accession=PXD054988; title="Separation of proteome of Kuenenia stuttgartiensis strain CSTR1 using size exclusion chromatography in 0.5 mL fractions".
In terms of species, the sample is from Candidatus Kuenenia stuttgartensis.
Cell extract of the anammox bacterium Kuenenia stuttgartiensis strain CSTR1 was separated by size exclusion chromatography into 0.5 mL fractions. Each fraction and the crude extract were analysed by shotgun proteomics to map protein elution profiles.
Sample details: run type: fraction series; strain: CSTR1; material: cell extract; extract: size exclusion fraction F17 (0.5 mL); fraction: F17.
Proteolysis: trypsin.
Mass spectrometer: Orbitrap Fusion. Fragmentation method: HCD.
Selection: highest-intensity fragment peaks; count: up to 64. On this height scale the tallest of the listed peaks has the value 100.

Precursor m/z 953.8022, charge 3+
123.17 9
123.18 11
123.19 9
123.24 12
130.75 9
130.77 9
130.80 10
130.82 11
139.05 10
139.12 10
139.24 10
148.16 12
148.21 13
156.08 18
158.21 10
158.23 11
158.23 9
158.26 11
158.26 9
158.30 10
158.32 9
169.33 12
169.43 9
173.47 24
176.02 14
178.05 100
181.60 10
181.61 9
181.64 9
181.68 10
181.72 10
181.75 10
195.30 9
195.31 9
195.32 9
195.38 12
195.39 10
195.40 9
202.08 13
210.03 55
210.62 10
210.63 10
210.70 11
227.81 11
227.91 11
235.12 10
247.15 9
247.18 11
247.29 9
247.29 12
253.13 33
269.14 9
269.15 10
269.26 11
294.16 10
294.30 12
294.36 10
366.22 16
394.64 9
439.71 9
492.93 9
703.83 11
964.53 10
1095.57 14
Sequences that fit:
- SNVGESYGTAGAAQLVSTAMSINNGIIPH - 60%
- something else - 40%
Neutral mass: 2858.385 Da
Fragment annotation:
y1: 156.08
y2: 253.13
y3: 366.22
y9: 964.53
y10: 1095.57
b2: 202.08
y2-H2O: 235.12